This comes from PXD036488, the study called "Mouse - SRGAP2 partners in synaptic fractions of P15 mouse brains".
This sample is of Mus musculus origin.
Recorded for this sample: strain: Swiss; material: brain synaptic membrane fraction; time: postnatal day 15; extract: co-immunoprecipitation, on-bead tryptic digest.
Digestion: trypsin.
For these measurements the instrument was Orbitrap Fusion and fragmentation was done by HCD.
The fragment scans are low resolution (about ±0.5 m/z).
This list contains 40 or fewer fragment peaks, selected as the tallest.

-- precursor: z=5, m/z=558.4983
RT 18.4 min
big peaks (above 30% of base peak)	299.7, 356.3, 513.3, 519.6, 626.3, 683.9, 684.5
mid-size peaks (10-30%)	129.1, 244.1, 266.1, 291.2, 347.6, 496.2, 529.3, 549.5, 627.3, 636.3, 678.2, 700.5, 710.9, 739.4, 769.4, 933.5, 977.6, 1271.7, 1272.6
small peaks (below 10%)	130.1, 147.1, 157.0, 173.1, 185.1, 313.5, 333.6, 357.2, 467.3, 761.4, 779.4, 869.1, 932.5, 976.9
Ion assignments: 147.1 y1 +K | 244.1 y2 +P | 529.3 y5 +PTS | 932.5 y9 | 1271.7 y12 +PEL | 636.3 y12++ | 700.5 y13++ +K | 769.4 y14++ +H | 869.1 y16++ +TV | 933.5 y17++ +E | 976.9 y18++ +S | 684.5 y19+++ +P | 626.3 b5 | 739.4 b6 +L | 129.1 y1-H2O | 496.2 b4-NH3 | 513.3 b4 or y14+++ | 627.3 b5 isotope | 1272.6 y12 isotope
Proposed sequence: FNHNLLPSETVHKPELSSKTPTSPK (0.99)
Modified residues: none; Calculated mass: 2787.4555 Da; Precursor error: -0.2 ppm; Matched intensity: 53%; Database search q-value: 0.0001; Measured neutral mass: 2787.455 Da; Stretches of unproven order: F1-L5, T10-V11, P14-L16, S17-T20, P21-S23